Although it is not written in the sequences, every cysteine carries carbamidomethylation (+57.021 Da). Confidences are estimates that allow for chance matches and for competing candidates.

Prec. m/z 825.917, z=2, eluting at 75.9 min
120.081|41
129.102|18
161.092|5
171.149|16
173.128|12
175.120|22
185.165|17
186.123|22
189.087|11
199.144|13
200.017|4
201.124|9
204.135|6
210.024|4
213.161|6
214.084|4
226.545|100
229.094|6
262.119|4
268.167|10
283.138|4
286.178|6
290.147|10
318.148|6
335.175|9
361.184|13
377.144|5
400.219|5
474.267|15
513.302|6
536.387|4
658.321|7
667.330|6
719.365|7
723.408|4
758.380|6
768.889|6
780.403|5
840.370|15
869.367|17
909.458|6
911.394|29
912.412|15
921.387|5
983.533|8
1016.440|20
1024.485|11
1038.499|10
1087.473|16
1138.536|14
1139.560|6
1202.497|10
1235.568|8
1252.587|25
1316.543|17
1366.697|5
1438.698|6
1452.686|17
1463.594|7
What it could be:
1. VVSLNNLANCLYDR	0.99
Modified residues: only the fixed ones
Theoretical neutral mass: 1649.8195 Da
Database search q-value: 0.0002
Residues the ladder does not order: N9-Y12
Ions assigned:
120.081|41 unassigned
129.102|18 unassigned
161.092|5 unassigned
171.149|16 a2+
173.128|12 unassigned
175.120|22 y1+
185.165|17 unassigned
186.123|22 unassigned
189.087|11 unassigned
199.144|13 b2+
200.017|4 unassigned
201.124|9 unassigned
204.135|6 unassigned
210.024|4 unassigned
213.161|6 unassigned
214.084|4 unassigned
226.545|100 unassigned
229.094|6 unassigned
262.119|4 unassigned
268.167|10 b3-H2O+
283.138|4 unassigned
286.178|6 b3+
290.147|10 y2+
318.148|6 unassigned
335.175|9 unassigned
361.184|13 unassigned
377.144|5 unassigned
400.219|5 unassigned
474.267|15 unassigned
513.302|6 b5+
536.387|4 unassigned
658.321|7 unassigned
667.330|6 unassigned
719.365|7 unassigned
723.408|4 b7-NH3+
758.380|6 unassigned
768.889|6 unassigned
780.403|5 unassigned
840.370|15 y6+
869.367|17 unassigned
909.458|6 unassigned
911.394|29 y7+
912.412|15 unassigned
921.387|5 unassigned
983.533|8 unassigned
1016.440|20 unassigned
1024.485|11 y8+
1038.499|10 unassigned
1087.473|16 unassigned
1138.536|14 y9+
1139.560|6 unassigned
1202.497|10 unassigned
1235.568|8 y10-NH3+
1252.587|25 y10+
1316.543|17 unassigned
1366.697|5 unassigned
1438.698|6 unassigned
1452.686|17 y12+
1463.594|7 unassigned

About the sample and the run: The sample under study is from Fomitopsis pinicola. The digestion used trypsin. These spectra were measured on Orbitrap Exploris 480.